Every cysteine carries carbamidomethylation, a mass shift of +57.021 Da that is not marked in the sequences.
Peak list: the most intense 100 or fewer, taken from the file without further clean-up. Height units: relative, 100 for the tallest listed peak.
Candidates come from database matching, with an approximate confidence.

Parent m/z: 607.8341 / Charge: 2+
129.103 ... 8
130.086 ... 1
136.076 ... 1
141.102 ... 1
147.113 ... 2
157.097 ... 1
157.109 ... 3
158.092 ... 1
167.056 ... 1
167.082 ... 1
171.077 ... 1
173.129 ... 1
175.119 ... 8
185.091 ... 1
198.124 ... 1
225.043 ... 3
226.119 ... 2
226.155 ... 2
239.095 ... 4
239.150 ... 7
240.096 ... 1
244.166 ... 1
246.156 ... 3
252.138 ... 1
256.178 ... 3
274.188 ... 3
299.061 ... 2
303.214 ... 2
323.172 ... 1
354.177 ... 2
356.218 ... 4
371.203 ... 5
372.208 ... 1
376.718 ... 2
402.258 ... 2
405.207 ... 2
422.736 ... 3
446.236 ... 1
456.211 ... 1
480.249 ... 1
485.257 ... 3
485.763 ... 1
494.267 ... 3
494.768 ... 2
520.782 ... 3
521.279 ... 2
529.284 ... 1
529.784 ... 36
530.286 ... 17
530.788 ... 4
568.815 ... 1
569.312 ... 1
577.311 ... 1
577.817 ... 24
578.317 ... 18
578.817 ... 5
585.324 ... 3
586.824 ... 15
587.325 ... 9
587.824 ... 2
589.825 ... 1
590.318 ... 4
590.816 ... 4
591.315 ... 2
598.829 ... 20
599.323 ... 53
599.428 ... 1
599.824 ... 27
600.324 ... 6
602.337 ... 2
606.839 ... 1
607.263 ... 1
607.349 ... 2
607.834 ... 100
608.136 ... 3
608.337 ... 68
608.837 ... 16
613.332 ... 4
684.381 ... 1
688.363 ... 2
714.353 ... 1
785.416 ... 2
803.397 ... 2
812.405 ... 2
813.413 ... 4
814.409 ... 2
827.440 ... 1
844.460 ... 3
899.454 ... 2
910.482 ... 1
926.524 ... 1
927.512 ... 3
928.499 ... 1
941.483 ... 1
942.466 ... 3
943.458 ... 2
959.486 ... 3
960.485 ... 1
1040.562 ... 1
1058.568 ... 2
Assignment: VRDLEAERAR
Probability correct: 0.99
Modifications: none | Monoisotopic mass: 1213.6527 Da | Matched intensity: 62% | Cleavages seen: 6 of 9 | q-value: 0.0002 | Precursor neutral mass: 1213.654 Da | Order taken from the database: V1-R2, L4-E5, A6-E7
Assignments: y1-H2O 157.109 | y1-NH3 158.092 | y1 175.119 | b2-NH3 239.150 | y2 246.156 | b2 256.178 | b3-NH3 354.177 | b3 371.203 | b3 M+1 372.208 | y3 402.258 | y7^2 422.736 | y8^2 480.249 | b8^2 485.257 | b8^2 M+1 485.763 | b9^2 520.782 | b9^2 M+1 521.279 | precursor-H2O^2 598.829 | precursor-NH3^2 599.323 | precursor-NH3^2 M+1 599.824 | precursor-NH3^2 M+2 600.324 | y5 602.337 | precursor^2 607.834 | precursor^2 M+1 608.337 | precursor^2 M+2 608.837 | b5 613.332 | y6-NH3 714.353 | a7 785.416 | b7 813.413 | y7-NH3 827.440 | y7 844.460 | y8-H2O 941.483 | y8-NH3 942.466 | y8 959.486 | y8 M+1 960.485 | b9 1040.562

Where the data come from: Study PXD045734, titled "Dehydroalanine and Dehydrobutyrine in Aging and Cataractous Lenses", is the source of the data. Organism of origin: Homo sapiens. Digested with trypsin. Fragmentation by HCD; spectra measured on Q Exactive.